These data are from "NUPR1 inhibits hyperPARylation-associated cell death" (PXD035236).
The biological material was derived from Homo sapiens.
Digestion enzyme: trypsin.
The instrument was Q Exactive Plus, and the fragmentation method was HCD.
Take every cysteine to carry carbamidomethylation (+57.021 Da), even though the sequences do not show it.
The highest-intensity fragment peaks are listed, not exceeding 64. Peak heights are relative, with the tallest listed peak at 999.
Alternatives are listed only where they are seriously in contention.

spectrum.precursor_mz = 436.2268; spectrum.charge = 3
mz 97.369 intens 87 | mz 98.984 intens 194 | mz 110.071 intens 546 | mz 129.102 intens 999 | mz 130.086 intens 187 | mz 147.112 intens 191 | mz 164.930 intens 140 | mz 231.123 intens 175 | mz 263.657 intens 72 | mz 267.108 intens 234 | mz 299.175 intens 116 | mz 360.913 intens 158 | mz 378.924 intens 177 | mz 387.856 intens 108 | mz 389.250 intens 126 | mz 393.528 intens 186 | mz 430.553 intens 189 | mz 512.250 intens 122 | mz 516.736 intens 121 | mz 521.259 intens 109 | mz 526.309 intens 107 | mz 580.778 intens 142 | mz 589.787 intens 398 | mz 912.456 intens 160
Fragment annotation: 147.112 -> y1, 389.250 -> y3, 526.309 -> y4, 263.657 -> y4(2+), 299.175 -> y5(2+), 912.456 -> y7, 521.259 -> y8(2+), 589.787 -> y9(2+), 393.528 -> y9(3+), 516.736 -> b8(2+), 580.778 -> b9(2+), 129.102 -> y1-H2O, 130.086 -> y1-NH3, 512.250 -> y8-H2O(2+), 430.553 -> p-NH3(3+), 267.108 -> internal-HE, 110.071 -> imm H
Matches: {"KHEWEAHNKK": "99%"}
Chemical formula: C58H87N19O16 | Precursor error: +0.6 ppm | Source protein: Spectrin beta chain, non-erythrocytic 1 (SPTBN1, Q01082) | Precursor neutral mass: 1305.659 Da | Order not fixed by the main ion series: W4-E5